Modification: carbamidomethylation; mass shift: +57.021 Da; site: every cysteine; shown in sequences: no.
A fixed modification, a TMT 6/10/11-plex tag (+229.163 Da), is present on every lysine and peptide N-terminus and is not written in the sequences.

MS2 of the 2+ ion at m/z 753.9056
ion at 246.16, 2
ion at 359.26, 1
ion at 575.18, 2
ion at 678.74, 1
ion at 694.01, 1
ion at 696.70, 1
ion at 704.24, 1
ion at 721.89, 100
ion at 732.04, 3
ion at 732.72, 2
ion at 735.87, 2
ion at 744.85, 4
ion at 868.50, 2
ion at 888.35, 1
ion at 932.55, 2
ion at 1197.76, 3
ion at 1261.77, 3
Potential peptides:
- EM[Oxidation]IIAETVEAR, 0.90
Modifications: oxidation on M2
Theoretical neutral mass: 1505.7962 Da
Precursor mass error: +0.3 ppm
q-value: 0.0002
Source protein: Pyruvate, phosphate dikinase (PPDK, A0SNX6)
Residues whose order the peaks leave open: M2-E6, T7-E9, A10-R11
Peak identities: 246.16 is y2 | 359.26 is b1 | 932.55 is b6 | 1261.77 is b9 | 744.85 is parent-H2O²⁺

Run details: Sampled organism(s): Paratrimastix pyriformis. Sample conditions: material: cells; tmt channels: differential centrifugation subcellular fractions (LOPIT). The proteins underwent trypsin digestion. For these measurements the instrument was Orbitrap Fusion and fragmentation was done by CID. Fragments were measured at unit resolution, so match them within 0.5 m/z.